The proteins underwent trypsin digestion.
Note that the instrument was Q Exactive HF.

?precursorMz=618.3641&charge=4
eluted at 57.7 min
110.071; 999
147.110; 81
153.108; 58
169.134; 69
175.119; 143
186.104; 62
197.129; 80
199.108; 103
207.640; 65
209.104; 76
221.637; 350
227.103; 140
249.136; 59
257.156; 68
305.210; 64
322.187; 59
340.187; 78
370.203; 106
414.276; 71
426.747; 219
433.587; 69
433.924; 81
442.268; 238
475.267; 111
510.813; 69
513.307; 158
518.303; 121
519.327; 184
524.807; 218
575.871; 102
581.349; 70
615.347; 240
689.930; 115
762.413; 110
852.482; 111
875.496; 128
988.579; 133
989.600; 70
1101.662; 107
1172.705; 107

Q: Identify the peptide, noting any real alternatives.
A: [iTRAQ8plex]-HAPELPVIHAILLFPTIER 99%

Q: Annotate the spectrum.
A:
110.071 imm H
221.637 b1++
615.347 y5
442.268 b1
426.747 b5++
524.807 b7++
513.307 b2
175.119 y1
227.103 internal-PE
988.579 y8
875.496 y7
518.303 y4
475.267 b6++
852.482 b5
762.413 y6
1172.705 y10
1101.662 y9
370.203 b4++
199.108 internal-PT
433.924 b9+++ isotope
197.129 internal-PV
340.187 internal-PEL
209.104 internal-HA
414.276 a1
581.349 b8++
433.587 b9+++
169.134 internal-PV-CO
257.156 b2++
305.210 tag ion
322.187 internal-IHA

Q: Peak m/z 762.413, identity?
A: The peak at m/z 762.413 is the ion y6, which here means the last 6 residues (FPTIER), charge 1+.